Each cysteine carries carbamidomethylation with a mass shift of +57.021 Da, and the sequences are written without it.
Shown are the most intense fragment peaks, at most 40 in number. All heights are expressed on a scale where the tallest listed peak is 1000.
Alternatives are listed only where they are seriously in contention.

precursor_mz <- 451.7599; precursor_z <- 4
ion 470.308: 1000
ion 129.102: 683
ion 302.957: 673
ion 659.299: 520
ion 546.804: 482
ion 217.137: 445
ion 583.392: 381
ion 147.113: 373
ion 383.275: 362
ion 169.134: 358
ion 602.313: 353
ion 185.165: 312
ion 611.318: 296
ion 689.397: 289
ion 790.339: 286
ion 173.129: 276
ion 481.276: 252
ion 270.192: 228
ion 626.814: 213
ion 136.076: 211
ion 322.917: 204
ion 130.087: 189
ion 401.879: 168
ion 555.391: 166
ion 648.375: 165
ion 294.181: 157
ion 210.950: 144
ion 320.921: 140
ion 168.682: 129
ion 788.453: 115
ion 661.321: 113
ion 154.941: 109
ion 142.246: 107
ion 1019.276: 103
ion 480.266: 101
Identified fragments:
470.308 → b4
129.102 → y1-H2O
546.804 → y9++
583.392 → b5
147.113 → y1
383.275 → b3
602.313 → y10-H2O++
611.318 → y10++
481.276 → y8++
270.192 → b2
130.087 → y1-NH3
648.375 → y5
First choice: RLLSLEMANKKEMLK
Probability: 0.99
Alternative assignments: none in contention
Monoisotopic mass: 1803.0110 Da | Precursor error: -0.3 ppm | Cleavages seen: 8 of 14 | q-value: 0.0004 | Protein match: Small ribosomal subunit protein uS15m (MRPS15, P82914) | Position in protein: 91-105 | Species: Homo sapiens | Neutral mass: 1803.010 Da | Order not fixed by the main ion series: R1-L2, A8-K10, K11-L14

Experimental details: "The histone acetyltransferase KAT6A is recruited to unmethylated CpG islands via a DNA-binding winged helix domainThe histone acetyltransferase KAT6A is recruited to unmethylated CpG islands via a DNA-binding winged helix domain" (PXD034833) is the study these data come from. The origin of the sample is Homo sapiens. Sample details: strain: HEK293; material: cells; extract: FLAG immunoprecipitation. For digestion, trypsin was used. Mass spectrometer Q Exactive HF, fragmentation HCD.